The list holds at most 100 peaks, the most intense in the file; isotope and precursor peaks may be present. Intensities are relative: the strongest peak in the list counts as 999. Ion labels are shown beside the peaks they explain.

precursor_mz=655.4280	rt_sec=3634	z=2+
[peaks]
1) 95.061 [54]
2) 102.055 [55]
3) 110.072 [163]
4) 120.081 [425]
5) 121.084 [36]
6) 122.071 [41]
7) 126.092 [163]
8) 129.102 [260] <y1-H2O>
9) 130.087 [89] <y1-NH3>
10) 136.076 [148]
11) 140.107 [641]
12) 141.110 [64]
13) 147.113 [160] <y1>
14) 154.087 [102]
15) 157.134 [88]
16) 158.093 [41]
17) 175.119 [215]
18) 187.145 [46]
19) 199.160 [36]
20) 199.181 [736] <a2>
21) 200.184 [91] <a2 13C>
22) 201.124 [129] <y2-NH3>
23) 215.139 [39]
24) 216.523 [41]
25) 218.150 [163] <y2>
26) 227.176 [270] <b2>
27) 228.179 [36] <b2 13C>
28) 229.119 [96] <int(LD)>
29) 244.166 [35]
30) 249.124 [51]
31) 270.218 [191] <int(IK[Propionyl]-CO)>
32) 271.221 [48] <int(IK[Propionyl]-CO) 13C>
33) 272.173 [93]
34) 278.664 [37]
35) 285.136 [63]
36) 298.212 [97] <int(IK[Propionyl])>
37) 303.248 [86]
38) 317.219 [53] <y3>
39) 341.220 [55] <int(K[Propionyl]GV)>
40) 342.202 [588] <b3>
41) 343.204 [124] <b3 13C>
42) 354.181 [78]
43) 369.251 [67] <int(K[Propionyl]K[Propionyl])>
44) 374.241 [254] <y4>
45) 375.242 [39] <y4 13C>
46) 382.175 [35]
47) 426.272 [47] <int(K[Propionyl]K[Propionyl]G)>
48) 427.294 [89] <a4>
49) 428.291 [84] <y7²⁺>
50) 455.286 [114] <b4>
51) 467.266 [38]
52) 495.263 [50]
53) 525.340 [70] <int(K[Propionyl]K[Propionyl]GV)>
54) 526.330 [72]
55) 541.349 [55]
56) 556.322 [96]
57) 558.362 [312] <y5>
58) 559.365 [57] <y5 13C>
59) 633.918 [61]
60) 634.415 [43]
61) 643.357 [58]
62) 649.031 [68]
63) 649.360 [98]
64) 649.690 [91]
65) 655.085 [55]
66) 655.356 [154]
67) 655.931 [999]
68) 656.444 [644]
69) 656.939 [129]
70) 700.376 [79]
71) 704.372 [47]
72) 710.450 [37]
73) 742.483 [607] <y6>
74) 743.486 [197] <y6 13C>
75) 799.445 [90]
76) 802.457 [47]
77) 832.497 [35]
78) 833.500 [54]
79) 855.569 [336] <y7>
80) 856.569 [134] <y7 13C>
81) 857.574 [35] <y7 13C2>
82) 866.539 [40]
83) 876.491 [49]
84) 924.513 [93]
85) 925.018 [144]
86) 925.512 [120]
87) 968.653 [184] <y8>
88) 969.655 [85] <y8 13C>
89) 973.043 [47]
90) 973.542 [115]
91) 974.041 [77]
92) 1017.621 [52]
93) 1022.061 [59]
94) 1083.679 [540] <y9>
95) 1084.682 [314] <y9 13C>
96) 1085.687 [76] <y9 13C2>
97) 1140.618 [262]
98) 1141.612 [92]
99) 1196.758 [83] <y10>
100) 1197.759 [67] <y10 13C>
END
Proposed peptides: {"ILDLIK[Propionyl]K[Propionyl]GVAK": "90%"}
PTMs: propionylation on K6 and propionylation on K7
Molecular formula: C62H112N14O16
Calculated monoisotopic mass: 1308.8381 Da
Explained intensity: 49%
Bonds covered: 10 of 10
Taxon: Homo sapiens

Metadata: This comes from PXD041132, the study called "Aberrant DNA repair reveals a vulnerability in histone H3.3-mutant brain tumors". Source organism: Homo sapiens. Sample conditions: strain: U2OS; material: cells (histone gel bands from total extract). Cleaved with trypsin. MS instrument: Q Exactive HF | fragmentation: HCD.